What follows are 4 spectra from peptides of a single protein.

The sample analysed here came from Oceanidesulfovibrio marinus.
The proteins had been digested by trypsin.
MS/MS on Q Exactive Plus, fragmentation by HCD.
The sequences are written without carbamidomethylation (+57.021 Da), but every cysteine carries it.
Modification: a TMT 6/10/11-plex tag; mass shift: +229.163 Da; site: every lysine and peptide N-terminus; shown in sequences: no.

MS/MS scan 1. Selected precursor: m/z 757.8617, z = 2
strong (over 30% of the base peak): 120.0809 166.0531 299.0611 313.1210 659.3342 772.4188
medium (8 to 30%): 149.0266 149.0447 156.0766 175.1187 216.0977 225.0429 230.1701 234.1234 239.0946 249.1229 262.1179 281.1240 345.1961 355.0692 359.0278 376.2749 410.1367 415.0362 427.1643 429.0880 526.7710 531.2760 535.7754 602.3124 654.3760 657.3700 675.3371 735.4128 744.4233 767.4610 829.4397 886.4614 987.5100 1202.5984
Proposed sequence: DWAGIGGTTNFM(+15.99)
Estimated probability: 0.99
Labelled peaks:
120.0809 → Imm-F
166.0531 → y1
216.0977 → int(TN)
230.1701 → intact tag
234.1234 → int(NF-CO)
249.1229 → y2-CH4SO
262.1179 → int(NF)
313.1210 → y2
345.1961 → b1
410.1367 → y3-NH3
427.1643 → y3
531.2760 → b2
602.3124 → b3
659.3342 → b4
744.4233 → a5
772.4188 → b5
829.4397 → b6
886.4614 → b7
987.5100 → b8
1202.5984 → b10

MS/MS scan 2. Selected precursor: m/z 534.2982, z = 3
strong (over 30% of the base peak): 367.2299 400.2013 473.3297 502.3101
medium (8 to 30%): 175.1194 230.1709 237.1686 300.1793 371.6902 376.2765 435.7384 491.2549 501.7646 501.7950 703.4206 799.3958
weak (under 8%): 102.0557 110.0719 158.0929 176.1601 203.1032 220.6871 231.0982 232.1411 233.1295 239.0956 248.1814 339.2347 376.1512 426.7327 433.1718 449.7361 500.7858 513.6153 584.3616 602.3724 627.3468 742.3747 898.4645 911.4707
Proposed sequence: HPYN(+0.98)GVTEPK
Estimated probability: 0.99
Labelled peaks:
102.0557 → Imm-E
110.0719 → Imm-H
203.1032 → int(TE-CO)
230.1709 → intact tag
231.0982 → int(TE)
237.1686 → y2^2
339.2347 → a1
367.2299 → b1
371.6902 → b4^2
376.1512 → int(PYN(+0.98))
376.2765 → y1
400.2013 → b5^2
433.1718 → int(PYN(+0.98)G)
449.7361 → b6^2
473.3297 → y2
491.2549 → b7-H2O^2
584.3616 → y3-H2O
602.3724 → y3
627.3468 → b3
703.4206 → y4
742.3747 → b4
799.3958 → b5
898.4645 → b6

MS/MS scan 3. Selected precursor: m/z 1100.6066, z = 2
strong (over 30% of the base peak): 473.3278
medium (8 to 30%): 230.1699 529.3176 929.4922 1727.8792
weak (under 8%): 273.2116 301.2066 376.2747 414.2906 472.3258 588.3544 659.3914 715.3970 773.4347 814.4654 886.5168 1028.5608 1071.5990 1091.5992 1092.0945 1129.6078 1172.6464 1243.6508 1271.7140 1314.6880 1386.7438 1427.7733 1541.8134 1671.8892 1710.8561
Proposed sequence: ALDWVDVTNALNADPK
Estimated probability: 0.99
Labelled peaks:
230.1699 → intact tag
273.2116 → a1
301.2066 → b1
376.2747 → y1
414.2906 → b2
473.3278 → y2
529.3176 → b3
588.3544 → y3
659.3914 → y4
715.3970 → b4
773.4347 → y5
814.4654 → b5
886.5168 → y6
929.4922 → b6
1028.5608 → b7
1071.5990 → y8
1091.5992 → p-H2O^2
1092.0945 → p-NH3^2
1129.6078 → b8
1172.6464 → y9
1243.6508 → b9
1271.7140 → y10
1314.6880 → b10
1386.7438 → y11
1427.7733 → b11
1541.8134 → b12
1671.8892 → y13
1710.8561 → b14-NH3
1727.8792 → b14

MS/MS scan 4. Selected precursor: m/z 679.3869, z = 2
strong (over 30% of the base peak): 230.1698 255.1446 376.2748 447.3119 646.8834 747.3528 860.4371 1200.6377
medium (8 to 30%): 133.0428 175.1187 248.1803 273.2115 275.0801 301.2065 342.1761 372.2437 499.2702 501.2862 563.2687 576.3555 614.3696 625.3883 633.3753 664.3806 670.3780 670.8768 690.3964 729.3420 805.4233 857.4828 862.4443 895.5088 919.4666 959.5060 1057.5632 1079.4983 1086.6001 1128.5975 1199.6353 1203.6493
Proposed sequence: AAEIANSISPR
Estimated probability: 0.99
Labelled peaks:
175.1187 → y1
230.1698 → intact tag
255.1446 → y2-NH3
273.2115 → a1
301.2065 → b1
342.1761 → y3-NH3
372.2437 → b2
501.2862 → b3
614.3696 → b4
670.3780 → p-H2O^2
670.8768 → p-NH3^2
857.4828 → y8
1057.5632 → y10
1086.6001 → b9

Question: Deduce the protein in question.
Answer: Periplasmic [NiFe] hydrogenase large subunit (DQK91_07035, A0A6P1ZIP9).

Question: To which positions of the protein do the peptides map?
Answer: ALDWVDVTNALNADPK (120-135), AAEIANSISPR (137-147), DWAGIGGTTNFM (273-284), HPYNGVTEPK (338-347).

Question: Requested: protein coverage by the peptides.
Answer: Coverage = 49/554 residues = 9%.